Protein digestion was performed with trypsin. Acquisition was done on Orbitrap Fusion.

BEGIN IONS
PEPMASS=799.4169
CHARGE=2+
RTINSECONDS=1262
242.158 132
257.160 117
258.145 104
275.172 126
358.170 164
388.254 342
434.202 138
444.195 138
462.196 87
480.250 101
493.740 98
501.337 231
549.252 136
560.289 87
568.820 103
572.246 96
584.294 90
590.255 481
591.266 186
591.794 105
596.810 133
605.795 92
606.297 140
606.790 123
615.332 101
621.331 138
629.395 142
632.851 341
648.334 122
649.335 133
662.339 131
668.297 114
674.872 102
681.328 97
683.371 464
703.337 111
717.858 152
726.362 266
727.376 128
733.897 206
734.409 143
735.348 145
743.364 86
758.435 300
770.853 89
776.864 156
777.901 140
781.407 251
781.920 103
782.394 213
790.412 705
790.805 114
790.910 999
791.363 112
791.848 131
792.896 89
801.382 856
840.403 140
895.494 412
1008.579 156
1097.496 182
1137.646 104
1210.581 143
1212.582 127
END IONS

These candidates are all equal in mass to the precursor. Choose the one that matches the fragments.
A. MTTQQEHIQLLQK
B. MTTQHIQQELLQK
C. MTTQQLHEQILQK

C fits best. b and y ions matched to peaks: 17 for A, 16 for B and 21 for C.

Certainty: 0.99
Peak labels:
790.910	prec-NH3^2
790.412	prec-H2O^2
590.255	b5
683.371	y11^2
895.494	y7
388.254	y3
632.851	y10^2
758.435	y6
726.362	b12^2
501.337	y4
733.897	y12^2
1097.496	b9
358.170	TQQ internal
1008.579	y8
717.858	b12-NH3^2
1210.581	b10
629.395	y5
840.403	b7
434.202	a4
549.252	b9^2
662.339	b11^2
275.172	y2
257.160	y2-H2O
703.337	b6
258.145	y2-NH3
568.820	y9^2
572.246	b5-H2O
605.795	b10^2
462.196	b4